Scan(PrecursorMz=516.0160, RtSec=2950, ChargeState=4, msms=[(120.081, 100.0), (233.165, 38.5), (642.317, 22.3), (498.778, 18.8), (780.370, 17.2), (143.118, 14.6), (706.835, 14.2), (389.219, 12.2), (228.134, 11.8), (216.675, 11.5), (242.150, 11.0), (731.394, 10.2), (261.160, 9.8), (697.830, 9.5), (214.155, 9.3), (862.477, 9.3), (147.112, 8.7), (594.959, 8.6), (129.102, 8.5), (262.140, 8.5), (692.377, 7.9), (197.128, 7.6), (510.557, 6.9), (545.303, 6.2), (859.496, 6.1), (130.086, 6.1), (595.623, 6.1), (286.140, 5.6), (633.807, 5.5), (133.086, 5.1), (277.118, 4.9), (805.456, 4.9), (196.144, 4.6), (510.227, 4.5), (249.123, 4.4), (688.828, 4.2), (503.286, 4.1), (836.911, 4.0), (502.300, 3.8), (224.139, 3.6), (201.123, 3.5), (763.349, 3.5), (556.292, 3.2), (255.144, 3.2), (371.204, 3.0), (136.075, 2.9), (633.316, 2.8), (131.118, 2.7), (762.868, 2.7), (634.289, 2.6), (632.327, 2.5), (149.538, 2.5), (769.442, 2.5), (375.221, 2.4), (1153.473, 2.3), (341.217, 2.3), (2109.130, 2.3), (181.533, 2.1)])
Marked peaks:
mz,ion
120.081,immonium F
233.165,a2
642.317,y11++
498.778,y8++
780.370,y13++
706.835,y12++
389.219,b3
242.150,LQ internal
731.394,y6
261.160,b2
697.830,y12-H2O++
214.155,LQ-CO internal
147.112,y1
129.102,y1-H2O
262.140,y2
859.496,y7
130.086,y1-NH3
633.807,y11-NH3++
277.118,FE internal
249.123,FE-CO internal
503.286,y4
836.911,y14++
502.300,b4
556.292,y9++
371.204,b3-H2O
633.316,y11-H2O++
632.327,y5
375.221,y3
Rank 1: FLQLFEGDDHKVEQLDK
Certainty: firm, 99%
Molecular formula: C93H141N23O30; Error: +6.5 ppm; Backbone bonds with an ion: 14 of 16; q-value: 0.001; Protein match: Adenylosuccinate lyase (ADSL, P30566); Residues whose order the peaks leave open: F1-L2, G7-D8

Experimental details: Source species: Homo sapiens. The digesting enzyme was trypsin. Instrument: Q Exactive, HCD.